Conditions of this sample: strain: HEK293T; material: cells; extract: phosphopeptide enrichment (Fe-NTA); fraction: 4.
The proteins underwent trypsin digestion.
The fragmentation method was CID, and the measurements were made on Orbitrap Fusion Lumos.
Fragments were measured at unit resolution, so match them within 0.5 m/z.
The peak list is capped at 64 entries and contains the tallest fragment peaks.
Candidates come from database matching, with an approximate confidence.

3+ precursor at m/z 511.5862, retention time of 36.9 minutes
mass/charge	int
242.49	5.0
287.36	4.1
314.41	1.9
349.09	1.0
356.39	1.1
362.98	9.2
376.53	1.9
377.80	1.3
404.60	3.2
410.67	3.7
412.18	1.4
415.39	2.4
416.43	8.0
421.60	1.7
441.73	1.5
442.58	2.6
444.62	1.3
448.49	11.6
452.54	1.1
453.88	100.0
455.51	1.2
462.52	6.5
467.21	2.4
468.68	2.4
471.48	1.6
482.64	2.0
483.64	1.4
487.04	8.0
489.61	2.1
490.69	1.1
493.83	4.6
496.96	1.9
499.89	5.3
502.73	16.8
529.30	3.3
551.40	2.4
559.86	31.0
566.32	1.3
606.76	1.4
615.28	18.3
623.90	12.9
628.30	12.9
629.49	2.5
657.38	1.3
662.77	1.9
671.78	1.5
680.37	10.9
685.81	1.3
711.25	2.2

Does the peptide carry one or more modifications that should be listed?
Yes. Modification list: acetylation on the N-terminus, phosphorylation on T6 and a TMT 6/10/11-plex tag on K10.

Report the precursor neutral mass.
Subtract 1.00728 from the m/z and multiply the result by 3: 1531.737 Da.

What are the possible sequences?
(ac)-MLQNVT(ph)PHNK(tmt), very high

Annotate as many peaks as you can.
b2 = 287.36, y4(2+) = 362.98, b3 = 415.39, y8(3+) = 416.43, y6(2+) = 502.73, b4 = 529.30, y7(2+) = 559.86, y8-H2O(2+) or y8-NH3(2+) = 615.28, y8(2+) = 623.90, b5 = 628.30, b5 M+1 = 629.49, y9(2+) = 680.37

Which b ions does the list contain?
b2, b3, b4 and b5.

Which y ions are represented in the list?
y4, y6, y7, y8 and y9.

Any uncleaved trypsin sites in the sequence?
No missed cleavages.